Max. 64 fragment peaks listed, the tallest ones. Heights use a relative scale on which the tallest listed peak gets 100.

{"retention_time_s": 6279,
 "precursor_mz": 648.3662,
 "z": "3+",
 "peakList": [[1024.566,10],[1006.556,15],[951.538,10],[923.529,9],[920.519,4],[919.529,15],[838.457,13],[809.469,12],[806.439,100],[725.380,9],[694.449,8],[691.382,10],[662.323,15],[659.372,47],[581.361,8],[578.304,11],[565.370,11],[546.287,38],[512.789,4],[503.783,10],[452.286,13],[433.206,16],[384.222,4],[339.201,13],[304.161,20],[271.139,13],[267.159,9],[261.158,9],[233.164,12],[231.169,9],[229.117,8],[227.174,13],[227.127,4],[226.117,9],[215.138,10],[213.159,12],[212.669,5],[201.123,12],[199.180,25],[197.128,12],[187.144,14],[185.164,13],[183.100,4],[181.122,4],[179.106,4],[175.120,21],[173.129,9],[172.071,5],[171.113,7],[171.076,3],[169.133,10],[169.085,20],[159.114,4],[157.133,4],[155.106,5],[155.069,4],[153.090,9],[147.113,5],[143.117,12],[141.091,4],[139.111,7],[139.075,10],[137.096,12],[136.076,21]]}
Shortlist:
  VPVTLALN(deam)NTLFLIEER - leaning, 80%
  VPVTLALNN(deam)TLFLIEER - doubtful, 20%
Localization is not certain.
Species: Homo sapiens
Precursor neutral mass: 1942.077 Da
Matched peaks (best match): 806.439 y6, 659.372 y5, 546.287 y4, 199.180 int LI-CO, 175.120 y1, 304.161 y2, 433.206 y3, 1006.556 b10-H2O, 919.529 y7, 187.144 int TL-CO, 227.174 int LI, 809.469 b8, 197.128 b2, 201.123 int VT, 233.164 int LF-CO, 215.138 int TL, 1024.566 b10, 169.133 a2, 923.529 b9, 261.158 int LF, 173.129 int VT-CO, 581.361 b6, 229.117 int LN(deam), 694.449 b7

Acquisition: Organism: Homo sapiens. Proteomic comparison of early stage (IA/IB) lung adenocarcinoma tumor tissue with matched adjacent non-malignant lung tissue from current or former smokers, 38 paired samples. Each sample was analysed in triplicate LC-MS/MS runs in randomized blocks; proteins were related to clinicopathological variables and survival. Conditions of this sample: material: lung tissue; clinical group: adjacent non-malignant lung tissue; method: nanoLC-MS/MS, Q Exactive Plus, data-dependent, label-free. Peptides were produced with trypsin as the protease. Fragmentation mode: HCD.